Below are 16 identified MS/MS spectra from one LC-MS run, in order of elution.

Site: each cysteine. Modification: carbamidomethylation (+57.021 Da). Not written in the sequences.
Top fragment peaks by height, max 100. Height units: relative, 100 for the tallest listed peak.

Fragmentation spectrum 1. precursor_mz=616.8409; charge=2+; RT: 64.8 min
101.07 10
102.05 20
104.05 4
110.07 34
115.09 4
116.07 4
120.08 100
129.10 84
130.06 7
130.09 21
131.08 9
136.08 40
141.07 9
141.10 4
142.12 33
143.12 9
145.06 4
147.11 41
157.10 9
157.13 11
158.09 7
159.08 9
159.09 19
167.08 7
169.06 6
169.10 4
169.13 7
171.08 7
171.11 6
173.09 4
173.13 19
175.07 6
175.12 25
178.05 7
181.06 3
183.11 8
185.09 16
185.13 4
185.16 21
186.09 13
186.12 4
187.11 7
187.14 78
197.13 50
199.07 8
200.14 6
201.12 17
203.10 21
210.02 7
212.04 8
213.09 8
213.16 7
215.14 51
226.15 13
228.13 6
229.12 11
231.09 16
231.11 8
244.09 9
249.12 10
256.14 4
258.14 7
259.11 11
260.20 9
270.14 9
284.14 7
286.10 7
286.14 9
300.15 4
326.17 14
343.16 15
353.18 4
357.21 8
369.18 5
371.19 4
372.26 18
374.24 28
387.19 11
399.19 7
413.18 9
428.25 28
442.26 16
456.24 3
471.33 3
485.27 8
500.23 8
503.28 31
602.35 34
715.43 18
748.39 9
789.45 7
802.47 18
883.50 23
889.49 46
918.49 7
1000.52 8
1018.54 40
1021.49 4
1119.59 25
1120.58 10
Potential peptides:
- ITESSIVENLK (confidence 0.99)
Modifications: none
Fragment annotation: 102.05 [imm E] | 129.10 [y1-H2O] | 130.09 [y1-NH3] | 147.11 [y1] | 187.14 [a2] | 197.13 [b2-H2O] | 215.14 [b2] | 260.20 [y2] | 326.17 [b3-H2O] | 343.16 [VEN internal] | 357.21 [y3-NH3] | 374.24 [y3] | 456.24 [IVEN internal] | 485.27 [y4-H2O] | 500.23 [b5-H2O] | 503.28 [y4] | 602.35 [y5] | 715.43 [y6] | 802.47 [y7] | 889.49 [y8] | 1000.52 [y9-H2O] | 1018.54 [y9] | 1119.59 [y10]

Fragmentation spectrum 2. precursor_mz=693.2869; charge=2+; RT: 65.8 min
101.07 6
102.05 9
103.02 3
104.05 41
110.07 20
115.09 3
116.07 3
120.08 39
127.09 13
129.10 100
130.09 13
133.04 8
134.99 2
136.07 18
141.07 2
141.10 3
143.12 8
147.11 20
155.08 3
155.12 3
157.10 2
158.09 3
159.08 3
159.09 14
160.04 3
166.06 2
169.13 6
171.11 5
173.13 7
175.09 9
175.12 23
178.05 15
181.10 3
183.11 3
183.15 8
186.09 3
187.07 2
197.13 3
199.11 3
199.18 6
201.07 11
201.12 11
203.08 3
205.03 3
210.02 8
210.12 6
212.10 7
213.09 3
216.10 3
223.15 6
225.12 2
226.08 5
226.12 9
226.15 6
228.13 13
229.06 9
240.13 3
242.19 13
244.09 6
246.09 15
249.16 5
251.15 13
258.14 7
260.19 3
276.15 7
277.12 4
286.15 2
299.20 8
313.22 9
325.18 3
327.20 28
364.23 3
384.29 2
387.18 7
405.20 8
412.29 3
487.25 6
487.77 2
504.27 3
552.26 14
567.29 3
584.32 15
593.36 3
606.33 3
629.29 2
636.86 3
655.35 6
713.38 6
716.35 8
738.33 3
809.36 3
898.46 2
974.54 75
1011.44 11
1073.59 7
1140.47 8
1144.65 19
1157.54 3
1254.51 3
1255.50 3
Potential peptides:
- MNESDAWFEEK (confidence 0.99)
Modifications: none
Fragment annotation: 102.05 [imm E] | 104.05 [imm M] | 120.08 [imm F] | 129.10 [y1-H2O] | 130.09 [y1-NH3] | 147.11 [y1] | 159.09 [imm W] | 229.06 [b2-NH3] | 246.09 [b2] | 258.14 [y2-H2O] | 276.15 [y2] | 387.18 [y3-H2O] | 405.20 [y3] | 552.26 [y4] | 738.33 [y5] | 1011.44 [y8] | 1140.47 [y9] | 1254.51 [y10]
Likely interfering peptide: IKAVPQLQGYLR, charge 2, m/z 693.42; its peaks: 175.12 [y1] | 242.19 [b2] | 313.22 [b3] | 412.29 [b4] | 974.54 [y8] | 1144.65 [y10]

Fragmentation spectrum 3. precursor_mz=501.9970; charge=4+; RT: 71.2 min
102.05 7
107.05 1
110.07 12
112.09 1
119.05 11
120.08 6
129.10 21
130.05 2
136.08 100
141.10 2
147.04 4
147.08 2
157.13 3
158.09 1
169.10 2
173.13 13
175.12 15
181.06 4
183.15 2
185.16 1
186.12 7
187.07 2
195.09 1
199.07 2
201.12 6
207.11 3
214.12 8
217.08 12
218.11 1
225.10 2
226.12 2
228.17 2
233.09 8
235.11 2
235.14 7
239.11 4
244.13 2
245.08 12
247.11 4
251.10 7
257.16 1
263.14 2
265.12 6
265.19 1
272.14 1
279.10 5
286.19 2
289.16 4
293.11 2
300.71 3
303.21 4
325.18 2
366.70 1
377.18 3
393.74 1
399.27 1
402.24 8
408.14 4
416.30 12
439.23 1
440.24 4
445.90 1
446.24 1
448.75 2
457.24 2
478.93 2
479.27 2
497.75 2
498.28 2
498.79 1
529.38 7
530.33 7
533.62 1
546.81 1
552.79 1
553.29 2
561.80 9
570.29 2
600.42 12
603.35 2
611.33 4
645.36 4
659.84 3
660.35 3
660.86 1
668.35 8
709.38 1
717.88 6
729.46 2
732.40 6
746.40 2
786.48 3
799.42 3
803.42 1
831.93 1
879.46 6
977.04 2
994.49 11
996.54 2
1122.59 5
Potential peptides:
- YDEYVNVKDFSDKINR (confidence 0.99)
Modifications: none
Fragment annotation: 102.05 [imm E] | 112.09 [imm R-NH3] | 120.08 [imm F] | 136.08 [imm Y] | 158.09 [y1-NH3] | 175.12 [y1] | 186.12 [VN-CO internal] | 207.11 [FS-CO internal] | 214.12 [VN internal] | 217.08 [DE-CO internal] | 228.17 [VK internal] | 235.11 [FS internal] | 235.14 [YV-CO internal] | 244.13 [KD internal] | 245.08 [DE internal] | 251.10 [a2] | 257.16 [y4-NH3 2+] | 263.14 [YV internal] | 265.12 [EY-CO internal] | 272.14 [y2-NH3] | 279.10 [b2] | 289.16 [y2] | 293.11 [EY internal] | 366.70 [y6 2+] | 377.18 [YVN internal] | 402.24 [y3] | 408.14 [b3] | 440.24 [y7 2+] | 445.90 [y11 3+] | 446.24 [y11 3+ 13C] | 457.24 [NVKD internal] | 478.93 [y12 3+] | 497.75 [y8 2+] | 552.79 [y9-H2O 2+] | 553.29 [y9-NH3 2+] | 561.80 [y9 2+] | 611.33 [y10 2+] | 645.36 [y5] | 659.84 [y11-NH3 2+] | 668.35 [y11 2+] | 709.38 [y12-NH3 2+] | 717.88 [y12 2+] | 732.40 [y6] | 799.42 [y13 2+] | 879.46 [y7] | 994.49 [y8] | 1122.59 [y9]

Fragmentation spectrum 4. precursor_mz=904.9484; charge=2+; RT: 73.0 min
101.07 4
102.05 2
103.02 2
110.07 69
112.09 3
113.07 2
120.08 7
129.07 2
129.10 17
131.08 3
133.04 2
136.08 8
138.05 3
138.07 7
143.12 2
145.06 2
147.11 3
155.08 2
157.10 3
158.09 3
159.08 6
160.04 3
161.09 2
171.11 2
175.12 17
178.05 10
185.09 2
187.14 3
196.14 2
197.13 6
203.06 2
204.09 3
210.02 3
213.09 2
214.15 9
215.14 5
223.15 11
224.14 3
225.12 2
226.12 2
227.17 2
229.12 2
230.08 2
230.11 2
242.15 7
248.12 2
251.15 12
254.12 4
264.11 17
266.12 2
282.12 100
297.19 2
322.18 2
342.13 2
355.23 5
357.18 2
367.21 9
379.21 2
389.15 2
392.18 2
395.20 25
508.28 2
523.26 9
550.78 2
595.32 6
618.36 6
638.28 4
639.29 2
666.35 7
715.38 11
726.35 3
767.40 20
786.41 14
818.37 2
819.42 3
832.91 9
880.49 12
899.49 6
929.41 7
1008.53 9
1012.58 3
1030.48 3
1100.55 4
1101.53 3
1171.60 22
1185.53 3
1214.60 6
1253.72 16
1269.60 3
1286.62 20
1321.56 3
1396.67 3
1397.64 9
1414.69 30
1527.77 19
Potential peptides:
- SGHIQDYQITASSVFR (confidence 0.99)
Modifications: none
Fragment annotation: 101.07 [imm Q] | 110.07 [imm H] | 112.09 [imm R-NH3] | 120.08 [imm F] | 131.08 [AS-CO internal] | 136.08 [imm Y] | 145.06 [b2] | 158.09 [y1-NH3] | 159.08 [AS internal] | 175.12 [y1] | 187.14 [IT-CO internal] | 197.13 [IT-H2O internal] | 214.15 [IQ-CO internal] | 215.14 [IT internal] | 223.15 [HI-CO internal] | 242.15 [IQ internal] | 251.15 [HI internal] | 254.12 [a3] | 264.11 [b3-H2O] | 282.12 [b3] | 322.18 [y2] | 357.18 [IQD internal] | 367.21 [a4] | 379.21 [HIQ internal] | 395.20 [b4] | 508.28 [y4] | 523.26 [b5] | 595.32 [y5] | 638.28 [b6] | 666.35 [y6] | 767.40 [y7] | 832.91 [y14 2+] | 880.49 [y8] | 929.41 [b8] | 1008.53 [y9] | 1171.60 [y10] | 1269.60 [y11-NH3] | 1286.62 [y11] | 1396.67 [y12-H2O] | 1397.64 [y12-NH3] | 1414.69 [y12] | 1527.77 [y13]

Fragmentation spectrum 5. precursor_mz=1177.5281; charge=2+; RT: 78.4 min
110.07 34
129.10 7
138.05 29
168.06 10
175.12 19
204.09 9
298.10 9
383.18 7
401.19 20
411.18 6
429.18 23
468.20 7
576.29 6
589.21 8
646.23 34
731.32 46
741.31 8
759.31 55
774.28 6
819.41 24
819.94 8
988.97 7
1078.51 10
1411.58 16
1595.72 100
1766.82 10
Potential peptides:
- FGSHCGIPEQYCVSGVNTWR (confidence 0.90)
Modifications: only the fixed ones
Fragment annotation: 110.07 [imm H] | 175.12 [y1] | 298.10 [HC internal] | 401.19 [a4] | 411.18 [b4-H2O] | 429.18 [b4] | 468.20 [HCGI internal] | 576.29 [y4] | 589.21 [b5] | 646.23 [b6] | 731.32 [a7] | 741.31 [b7-H2O] | 759.31 [b7] | 819.41 [y7] | 1078.51 [y9] | 1595.72 [y13]

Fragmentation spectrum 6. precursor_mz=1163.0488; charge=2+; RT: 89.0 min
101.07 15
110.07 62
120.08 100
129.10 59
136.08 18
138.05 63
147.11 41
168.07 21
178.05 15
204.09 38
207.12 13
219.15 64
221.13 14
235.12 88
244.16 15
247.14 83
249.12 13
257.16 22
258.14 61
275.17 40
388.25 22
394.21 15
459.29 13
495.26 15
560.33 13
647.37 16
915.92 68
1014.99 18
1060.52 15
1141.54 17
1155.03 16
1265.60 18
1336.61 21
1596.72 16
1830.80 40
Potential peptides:
- FVFTPHMEAECLSESTALQK (confidence 0.99)
Modifications: only the fixed ones
Fragment annotation: 101.07 [imm Q] | 110.07 [imm H] | 120.08 [imm F] | 129.10 [y1-H2O] | 147.11 [y1] | 207.12 [PH-CO internal] | 219.15 [a2] | 221.13 [FT-CO internal] | 235.12 [PH internal] | 247.14 [b2] | 249.12 [FT internal] | 257.16 [y2-H2O] | 258.14 [y2-NH3] | 275.17 [y2] | 388.25 [y3] | 394.21 [b3] | 459.29 [y4] | 495.26 [b4] | 560.33 [y5] | 647.37 [y6] | 915.92 [y16 2+] | 1265.60 [y11] | 1596.72 [y14]

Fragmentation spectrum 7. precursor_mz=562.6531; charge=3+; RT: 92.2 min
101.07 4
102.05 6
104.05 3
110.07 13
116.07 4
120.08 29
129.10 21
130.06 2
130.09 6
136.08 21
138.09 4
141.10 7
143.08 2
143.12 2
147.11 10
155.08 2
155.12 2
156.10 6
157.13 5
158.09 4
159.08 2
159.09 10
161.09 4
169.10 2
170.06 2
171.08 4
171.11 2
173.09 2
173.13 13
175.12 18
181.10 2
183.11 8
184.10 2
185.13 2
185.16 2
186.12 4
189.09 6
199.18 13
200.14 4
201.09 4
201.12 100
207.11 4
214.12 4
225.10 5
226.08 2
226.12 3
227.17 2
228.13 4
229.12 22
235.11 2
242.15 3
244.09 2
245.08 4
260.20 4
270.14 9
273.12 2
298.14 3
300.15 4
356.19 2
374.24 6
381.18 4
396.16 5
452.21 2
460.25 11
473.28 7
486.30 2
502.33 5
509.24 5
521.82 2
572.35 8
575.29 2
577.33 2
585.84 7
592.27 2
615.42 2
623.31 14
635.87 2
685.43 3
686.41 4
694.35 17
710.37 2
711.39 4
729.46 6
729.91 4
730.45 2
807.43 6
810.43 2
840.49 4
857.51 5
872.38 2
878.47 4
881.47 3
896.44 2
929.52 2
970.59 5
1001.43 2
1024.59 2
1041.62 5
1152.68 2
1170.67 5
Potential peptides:
- DLSTVEALQNLKNLK (confidence 0.99)
Modifications: none
Fragment annotation: 101.07 [imm Q] | 102.05 [imm E] | 129.10 [y1-H2O] | 130.09 [y1-NH3] | 147.11 [y1] | 201.12 [a2] | 229.12 [b2] | 260.20 [y2] | 298.14 [b3-H2O] | 300.15 [VEA internal] | 356.19 [LQN internal] | 374.24 [y3] | 502.33 [y4] | 577.33 [y10-NH3 2+] | 585.84 [y10 2+] | 615.42 [y5] | 729.46 [y6] | 840.49 [y7-NH3] | 857.51 [y7] | 970.59 [y8] | 1041.62 [y9] | 1152.68 [y10-H2O] | 1170.67 [y10]
Likely interfering peptide: IINEPTAAAIAYGLDR, charge 3, m/z 563.30; its peaks: 175.12 [y1] | 227.17 [b2] | 460.25 [y4] | 623.31 [y5] | 694.35 [y6] | 807.43 [y7] | 810.43 [b8] | 878.47 [y8] | 881.47 [b9]

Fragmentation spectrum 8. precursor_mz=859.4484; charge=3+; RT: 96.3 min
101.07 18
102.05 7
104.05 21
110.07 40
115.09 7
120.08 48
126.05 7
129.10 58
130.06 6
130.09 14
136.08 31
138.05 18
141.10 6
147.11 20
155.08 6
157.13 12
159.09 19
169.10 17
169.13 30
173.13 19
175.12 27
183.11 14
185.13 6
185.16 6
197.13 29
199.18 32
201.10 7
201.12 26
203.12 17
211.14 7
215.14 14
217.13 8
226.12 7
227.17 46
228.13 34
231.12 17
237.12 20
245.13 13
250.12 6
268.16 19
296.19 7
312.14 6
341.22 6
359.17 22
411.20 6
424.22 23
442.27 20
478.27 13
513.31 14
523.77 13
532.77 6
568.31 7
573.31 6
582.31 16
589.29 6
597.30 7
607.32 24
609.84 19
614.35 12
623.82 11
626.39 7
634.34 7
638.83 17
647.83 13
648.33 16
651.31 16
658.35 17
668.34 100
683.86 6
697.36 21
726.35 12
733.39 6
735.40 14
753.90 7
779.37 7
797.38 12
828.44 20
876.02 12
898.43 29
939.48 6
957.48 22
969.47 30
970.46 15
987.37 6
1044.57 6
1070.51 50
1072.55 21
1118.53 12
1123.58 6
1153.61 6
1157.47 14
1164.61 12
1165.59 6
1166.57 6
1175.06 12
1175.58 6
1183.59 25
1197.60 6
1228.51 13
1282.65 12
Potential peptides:
- GAVLHEKPMTVMVLTATEPFNYK (confidence 0.99)
Modifications: none
Fragment annotation: 101.07 [a2] | 102.05 [imm E] | 104.05 [imm M] | 110.07 [imm H] | 120.08 [imm F] | 129.10 [y1-H2O] | 130.09 [y1-NH3] | 136.08 [imm Y] | 147.11 [y1] | 173.13 [TV-CO internal] | 183.11 [TV-H2O internal] | 197.13 [LT-H2O internal] | 201.12 [TV internal] | 203.12 [VM-CO internal] | 215.14 [LT internal] | 217.13 [PF-CO internal] | 228.13 [b3] | 231.12 [VM internal] | 245.13 [PF internal] | 341.22 [b4] | 359.17 [PFN internal] | 424.22 [y3] | 478.27 [b5] | 523.77 [b10-H2O 2+] | 532.77 [b10 2+] | 573.31 [b11-H2O 2+] | 582.31 [b11 2+] | 607.32 [b6] | 638.83 [b12-H2O 2+] | 647.83 [b12 2+] | 648.33 [b12 2+ 13C] | 651.31 [y5-NH3] | 668.34 [y5] | 697.36 [b13 2+] | 735.40 [b7] | 753.90 [b14 2+] | 779.37 [y6-H2O] | 797.38 [y6] | 898.43 [y7] | 969.47 [y8] | 1070.51 [y9] | 1165.59 [y10-H2O] | 1166.57 [y10-NH3] | 1183.59 [y10] | 1282.65 [y11]

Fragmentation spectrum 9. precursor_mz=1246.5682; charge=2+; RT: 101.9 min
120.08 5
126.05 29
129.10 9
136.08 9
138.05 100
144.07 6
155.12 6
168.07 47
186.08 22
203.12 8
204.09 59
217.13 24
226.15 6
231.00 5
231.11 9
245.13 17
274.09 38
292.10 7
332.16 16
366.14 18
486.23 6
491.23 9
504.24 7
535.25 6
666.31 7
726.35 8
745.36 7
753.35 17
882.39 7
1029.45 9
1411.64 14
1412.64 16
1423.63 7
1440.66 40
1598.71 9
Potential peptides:
- VMPFSTACGTPLSNFESNQNYK (confidence 0.90)
Modifications: only the fixed ones
Fragment annotation: 120.08 [imm F] | 129.10 [y1-H2O] | 136.08 [imm Y] | 203.12 [a2] | 231.11 [b2] | 332.16 [PFS internal] | 504.24 [PFSTA internal] | 535.25 [y4-NH3] | 666.31 [y5] | 753.35 [y6] | 882.39 [y7] | 1029.45 [y8] | 1423.63 [y12-NH3] | 1440.66 [y12] | 1598.71 [y14]

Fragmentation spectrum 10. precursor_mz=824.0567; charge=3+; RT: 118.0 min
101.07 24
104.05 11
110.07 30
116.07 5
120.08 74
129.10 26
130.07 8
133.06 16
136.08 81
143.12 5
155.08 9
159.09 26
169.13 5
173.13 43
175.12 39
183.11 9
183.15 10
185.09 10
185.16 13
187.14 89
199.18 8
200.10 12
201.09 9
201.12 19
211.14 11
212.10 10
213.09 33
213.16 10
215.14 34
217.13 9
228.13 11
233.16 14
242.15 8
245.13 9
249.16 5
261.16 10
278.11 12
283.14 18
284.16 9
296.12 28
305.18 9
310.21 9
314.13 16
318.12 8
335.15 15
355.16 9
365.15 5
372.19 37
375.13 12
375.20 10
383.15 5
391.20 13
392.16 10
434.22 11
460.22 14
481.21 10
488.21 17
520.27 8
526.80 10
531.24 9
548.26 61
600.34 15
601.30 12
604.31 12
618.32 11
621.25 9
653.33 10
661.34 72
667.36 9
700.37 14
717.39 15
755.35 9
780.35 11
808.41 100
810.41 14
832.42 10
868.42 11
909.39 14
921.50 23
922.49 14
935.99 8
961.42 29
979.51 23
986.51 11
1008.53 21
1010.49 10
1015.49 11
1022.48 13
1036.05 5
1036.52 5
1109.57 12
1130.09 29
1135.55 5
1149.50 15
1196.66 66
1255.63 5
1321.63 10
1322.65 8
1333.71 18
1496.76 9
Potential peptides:
- LNGGYLVDDSDPDTSLFINVCR (confidence 0.99)
Modifications: only the fixed ones
Fragment annotation: 120.08 [imm F] | 136.08 [imm Y] | 175.12 [y1] | 228.13 [b2] | 278.11 [GGY internal] | 296.12 [PDT-H2O internal] | 314.13 [PDT internal] | 318.12 [y2-NH3] | 335.15 [y2] | 375.20 [FIN internal] | 391.20 [GGYL internal] | 392.16 [NGGY internal] | 434.22 [y3] | 488.21 [b5-NH3] | 531.24 [y4-NH3] | 548.26 [y4] | 601.30 [b6-NH3] | 618.32 [b6] | 661.34 [y5] | 700.37 [b7-NH3] | 717.39 [b7] | 808.41 [y6] | 832.42 [b8] | 921.50 [y7] | 1008.53 [y8] | 1109.57 [y9] | 1149.50 [b11]

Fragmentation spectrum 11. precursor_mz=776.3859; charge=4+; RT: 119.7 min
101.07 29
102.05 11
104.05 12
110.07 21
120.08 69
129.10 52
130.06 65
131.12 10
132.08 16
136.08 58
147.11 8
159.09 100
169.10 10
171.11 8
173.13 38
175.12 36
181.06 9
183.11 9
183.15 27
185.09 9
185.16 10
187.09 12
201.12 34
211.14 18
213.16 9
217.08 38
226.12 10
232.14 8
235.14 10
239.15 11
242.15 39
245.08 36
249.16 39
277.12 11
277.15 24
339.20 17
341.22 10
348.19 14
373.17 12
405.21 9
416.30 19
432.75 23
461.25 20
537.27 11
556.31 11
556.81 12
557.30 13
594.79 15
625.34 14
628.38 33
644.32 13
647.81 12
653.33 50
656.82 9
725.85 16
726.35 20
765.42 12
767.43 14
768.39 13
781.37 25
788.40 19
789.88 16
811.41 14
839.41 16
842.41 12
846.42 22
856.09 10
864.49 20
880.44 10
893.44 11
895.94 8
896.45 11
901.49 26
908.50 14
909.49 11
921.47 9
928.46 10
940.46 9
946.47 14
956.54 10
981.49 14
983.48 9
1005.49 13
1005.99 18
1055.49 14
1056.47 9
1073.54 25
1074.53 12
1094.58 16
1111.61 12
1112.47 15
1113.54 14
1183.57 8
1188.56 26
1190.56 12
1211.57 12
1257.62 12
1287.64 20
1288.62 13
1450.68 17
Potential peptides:
- VRDGPQWTDGVTVLQYVDGDLCPDKIR (confidence 0.99)
Modifications: only the fixed ones
Fragment annotation: 101.07 [imm Q] | 120.08 [b2-NH3 2+] | 136.08 [imm Y] | 159.09 [imm W] | 175.12 [y1] | 239.15 [b2-NH3] | 341.22 [VLQ internal] | 373.17 [TDGV internal] | 405.21 [LQY internal] | 416.30 [y3] | 537.27 [y9 2+] | 594.79 [y10 2+] | 625.34 [a6] | 628.38 [y5] | 644.32 [y11 2+] | 647.81 [b12-H2O 2+] | 653.33 [b6] | 656.82 [b12 2+] | 725.85 [y12 2+] | 726.35 [y12 2+ 13C] | 781.37 [y13-NH3 2+] | 788.40 [y6] | 789.88 [y13 2+] | 839.41 [b7] | 846.42 [y14 2+] | 895.94 [y15 2+] | 896.45 [y15 2+ 13C] | 901.49 [y7] | 940.46 [b8] | 946.47 [y16 2+] | 1055.49 [b9] | 1073.54 [y9] | 1188.56 [y10] | 1211.57 [b11] | 1287.64 [y11] | 1450.68 [y12]

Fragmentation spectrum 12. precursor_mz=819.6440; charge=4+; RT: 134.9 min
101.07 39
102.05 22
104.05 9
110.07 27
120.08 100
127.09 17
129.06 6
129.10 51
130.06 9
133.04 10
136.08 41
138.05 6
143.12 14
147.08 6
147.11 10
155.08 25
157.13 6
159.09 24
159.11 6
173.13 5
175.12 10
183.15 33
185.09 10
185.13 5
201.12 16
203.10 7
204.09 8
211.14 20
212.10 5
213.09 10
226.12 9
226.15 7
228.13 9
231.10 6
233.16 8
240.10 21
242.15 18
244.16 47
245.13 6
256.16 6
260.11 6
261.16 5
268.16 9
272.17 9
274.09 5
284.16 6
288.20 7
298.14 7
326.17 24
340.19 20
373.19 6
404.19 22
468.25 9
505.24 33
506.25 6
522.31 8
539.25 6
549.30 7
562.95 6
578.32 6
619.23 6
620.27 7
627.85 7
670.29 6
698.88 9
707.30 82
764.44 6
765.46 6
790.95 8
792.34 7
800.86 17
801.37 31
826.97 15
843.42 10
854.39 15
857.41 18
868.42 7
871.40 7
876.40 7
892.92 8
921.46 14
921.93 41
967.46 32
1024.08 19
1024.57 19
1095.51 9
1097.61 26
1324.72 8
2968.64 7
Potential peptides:
- ETLKAIHMALDCCGIAGPLEQFISDTCPK (confidence 0.90)
Modifications: only the fixed ones
Fragment annotation: 101.07 [imm Q] | 102.05 [a1] | 104.05 [imm M] | 110.07 [imm H] | 120.08 [imm F] | 129.10 [y1-H2O] | 133.04 [imm C(cam)] | 147.11 [y1] | 203.10 [a2] | 213.09 [b2-H2O] | 226.12 [AGP internal] | 226.15 [y2-H2O] | 231.10 [b2] | 242.15 [GIA internal] | 244.16 [y2] | 268.16 [GPL internal] | 326.17 [b3-H2O] | 340.19 [PLE internal] | 404.19 [y3] | 468.25 [PLEQ internal] | 505.24 [y4] | 539.25 [y9-H2O 2+] | 620.27 [y5] | 707.30 [y6] | 792.34 [b14-NH3 2+] | 800.86 [b14 2+] | 801.37 [b14 2+ 13C] | 857.41 [b15 2+] | 892.92 [b16 2+] | 967.46 [y8] | 1095.51 [y9]

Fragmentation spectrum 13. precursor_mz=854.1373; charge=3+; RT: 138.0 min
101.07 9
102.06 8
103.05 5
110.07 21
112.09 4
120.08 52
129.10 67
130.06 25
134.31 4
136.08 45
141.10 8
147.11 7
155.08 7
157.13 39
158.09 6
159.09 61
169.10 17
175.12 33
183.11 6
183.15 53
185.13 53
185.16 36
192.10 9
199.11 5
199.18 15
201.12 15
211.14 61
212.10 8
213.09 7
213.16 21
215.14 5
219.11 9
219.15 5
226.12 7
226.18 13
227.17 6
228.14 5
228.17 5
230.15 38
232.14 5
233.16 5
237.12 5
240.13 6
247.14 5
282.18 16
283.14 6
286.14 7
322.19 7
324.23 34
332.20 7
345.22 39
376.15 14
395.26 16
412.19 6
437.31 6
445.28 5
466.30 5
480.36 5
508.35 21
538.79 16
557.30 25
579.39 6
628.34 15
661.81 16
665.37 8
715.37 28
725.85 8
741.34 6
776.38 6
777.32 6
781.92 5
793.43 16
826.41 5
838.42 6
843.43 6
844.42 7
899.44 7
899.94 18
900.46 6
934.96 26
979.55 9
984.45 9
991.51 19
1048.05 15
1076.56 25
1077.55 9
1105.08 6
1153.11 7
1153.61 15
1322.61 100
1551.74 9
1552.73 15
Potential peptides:
- ALAPLLLAFVTKPNGALETCSFAR (confidence 0.90)
Modifications: only the fixed ones
Fragment annotation: 102.06 [imm E] | 112.09 [imm R-NH3] | 120.08 [imm F] | 157.13 [a2] | 158.09 [y1-NH3] | 175.12 [y1] | 185.13 [b2] | 228.17 [a3] | 282.18 [LAP internal] | 324.23 [PLL internal] | 332.20 [LAF internal] | 395.26 [LAPL internal] | 437.31 [PLLL internal] | 445.28 [LLAF internal] | 466.30 [b5] | 508.35 [PLLLA internal] | 579.39 [b6] | 661.81 [y12 2+] | 725.85 [y13 2+] | 741.34 [y6] | 776.38 [y14 2+] | 899.44 [y16 2+] | 934.96 [y17 2+] | 991.51 [y18 2+] | 1048.05 [y19 2+] | 1153.11 [y21 2+] | 1153.61 [y21 2+ 13C] | 1322.61 [y12] | 1551.74 [y14]

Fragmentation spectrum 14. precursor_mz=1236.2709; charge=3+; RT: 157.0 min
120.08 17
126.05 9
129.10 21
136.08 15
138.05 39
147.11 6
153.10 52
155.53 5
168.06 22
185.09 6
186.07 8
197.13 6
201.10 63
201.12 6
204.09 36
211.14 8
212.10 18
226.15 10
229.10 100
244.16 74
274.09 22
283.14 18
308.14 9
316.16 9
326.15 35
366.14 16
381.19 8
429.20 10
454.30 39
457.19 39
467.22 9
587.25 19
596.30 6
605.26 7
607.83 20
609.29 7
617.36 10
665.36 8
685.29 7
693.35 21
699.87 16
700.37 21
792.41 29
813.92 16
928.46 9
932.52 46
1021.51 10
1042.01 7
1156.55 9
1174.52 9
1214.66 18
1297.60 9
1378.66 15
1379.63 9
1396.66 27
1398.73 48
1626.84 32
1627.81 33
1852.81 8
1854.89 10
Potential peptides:
- GGGGGFTAPVGGPDGIVPMPMPMPMPSPNAPFAYPLPK (confidence 0.90)
Modifications: none
Fragment annotation: 120.08 [imm F] | 129.10 [y1-H2O] | 136.08 [imm Y] | 147.11 [y1] | 212.10 [GGP internal] | 226.15 [y2-H2O] | 244.16 [y2] | 283.14 [PNA internal] | 316.16 [APF internal] | 326.15 [PMP internal] | 454.30 [y4] | 457.19 [PMPM internal] | 467.22 [PSPNA internal] | 587.25 [b8-H2O] | 605.26 [b8] | 607.83 [y11 2+] | 617.36 [y5] | 685.29 [PMPMPM internal] | 699.87 [y13 2+] | 813.92 [y15 2+] | 932.52 [y8] | 1042.01 [y19 2+] | 1214.66 [y11] | 1297.60 [b16] | 1378.66 [b17-H2O] | 1396.66 [b17] | 1398.73 [y13] | 1626.84 [y15] | 1854.89 [y17]

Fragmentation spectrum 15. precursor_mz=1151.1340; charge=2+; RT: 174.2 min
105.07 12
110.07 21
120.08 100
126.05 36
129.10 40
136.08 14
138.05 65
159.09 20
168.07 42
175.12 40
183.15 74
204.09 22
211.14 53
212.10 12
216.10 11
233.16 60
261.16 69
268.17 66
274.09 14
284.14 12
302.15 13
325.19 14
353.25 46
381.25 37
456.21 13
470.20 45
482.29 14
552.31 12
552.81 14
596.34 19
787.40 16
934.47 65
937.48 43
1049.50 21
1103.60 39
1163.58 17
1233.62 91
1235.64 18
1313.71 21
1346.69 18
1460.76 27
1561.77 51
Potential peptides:
- FLVPLGITNIAIDFGEQALNR (confidence 0.90)
Modifications: none
Fragment annotation: 120.08 [imm F] | 175.12 [y1] | 233.16 [a2] | 261.16 [b2] | 268.17 [PLG internal] | 381.25 [PLGI internal] | 482.29 [PLGIT internal] | 596.34 [PLGITN internal] | 787.40 [y7] | 934.47 [y8] | 1049.50 [y9] | 1233.62 [y11] | 1346.69 [y12] | 1460.76 [y13] | 1561.77 [y14]

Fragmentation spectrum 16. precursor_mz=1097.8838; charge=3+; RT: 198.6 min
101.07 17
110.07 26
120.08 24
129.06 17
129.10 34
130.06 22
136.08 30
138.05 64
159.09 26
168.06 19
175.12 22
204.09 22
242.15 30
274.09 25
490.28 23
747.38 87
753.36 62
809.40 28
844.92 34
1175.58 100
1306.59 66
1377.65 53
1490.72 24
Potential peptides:
- EAPADMGAHQGVAVLGIALIAMGEEIGAEMALR (confidence 0.90)
Modifications: none
Fragment annotation: 101.07 [imm Q] | 110.07 [imm H] | 129.06 [GA internal] | 175.12 [y1] | 242.15 [GIA internal] | 490.28 [y4] | 747.38 [y7] | 809.40 [b17 2+] | 844.92 [b18 2+] | 1175.58 [y11] | 1306.59 [y12] | 1377.65 [y13] | 1490.72 [y14]

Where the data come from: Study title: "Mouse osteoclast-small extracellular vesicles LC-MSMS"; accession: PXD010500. The sample material stems from Mus musculus. Proteomic profiling of small extracellular vesicles secreted by maturing osteoclasts differentiated from the mouse RAW264.7 cell line with RANKL and M-CSF. A single run of the vesicle fraction was analyzed to catalogue vesicle proteins. Conditions of this sample: strain: RAW264.7; material: small extracellular vesicles from maturing osteoclasts; treatment: RANKL 100 ng/mL and M-CSF 10 ng/mL; medium: alpha-MEM with 10% FBS; extract: 100,000 g pellet, tryptic digest. Protease: trypsin. Tandem mass spectra were obtained on Q Exactive.